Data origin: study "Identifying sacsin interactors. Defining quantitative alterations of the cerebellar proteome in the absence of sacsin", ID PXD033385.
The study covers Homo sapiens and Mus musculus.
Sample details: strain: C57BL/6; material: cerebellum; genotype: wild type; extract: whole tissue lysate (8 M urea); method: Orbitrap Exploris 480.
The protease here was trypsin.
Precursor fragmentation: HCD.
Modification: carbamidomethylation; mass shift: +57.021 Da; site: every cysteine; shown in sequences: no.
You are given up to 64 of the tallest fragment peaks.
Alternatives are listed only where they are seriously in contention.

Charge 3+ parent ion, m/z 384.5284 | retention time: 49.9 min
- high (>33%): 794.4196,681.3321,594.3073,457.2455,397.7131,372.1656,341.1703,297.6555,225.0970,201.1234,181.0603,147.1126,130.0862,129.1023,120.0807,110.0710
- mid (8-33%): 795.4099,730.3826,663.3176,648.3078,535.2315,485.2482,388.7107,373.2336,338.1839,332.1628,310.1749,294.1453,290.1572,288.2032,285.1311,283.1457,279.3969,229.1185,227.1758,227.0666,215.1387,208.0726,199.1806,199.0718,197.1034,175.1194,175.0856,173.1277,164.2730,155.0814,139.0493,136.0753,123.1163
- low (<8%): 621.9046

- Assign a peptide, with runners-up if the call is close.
  EDLLSHFYK
Certainty: very high, 99%
Alternatives: -

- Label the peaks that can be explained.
  imm(H) = 110.0710, imm(F) = 120.0807, y(1)-H2O+ = 129.1023, y(1)-NH3+ = 130.0862, imm(Y) = 136.0753, y(1)+ = 147.1126, int(LS-CO) = 173.1277, int(SH-CO) = 197.1034, int(LL-CO) = 199.1806, int(LS) = 201.1234, int(SH) = 225.0970, b(2)-H2O+ = 227.0666, int(LL) = 227.1758, int(DL) = 229.1185, y(4)++ = 297.6555, y(2)+ = 310.1749, y(5)-H2O++ = 332.1628, int(LSH) = 338.1839, y(5)++ = 341.1703, int(SHF) = 372.1656, y(6)-H2O++ = 388.7107, y(6)++ = 397.7131, y(3)+ = 457.2455, int(LSHF) = 485.2482, int(SHFY) = 535.2315, y(4)+ = 594.3073, y(5)-H2O+ = 663.3176, y(5)+ = 681.3321, y(6)+ = 794.4196

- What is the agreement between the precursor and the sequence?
  Computed m/z 384.5292, giving -2.2 ppm error.

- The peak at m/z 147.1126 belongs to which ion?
  The peak at m/z 147.1126 is the ion y(1)+, which here means the last residue (K), charge 1+.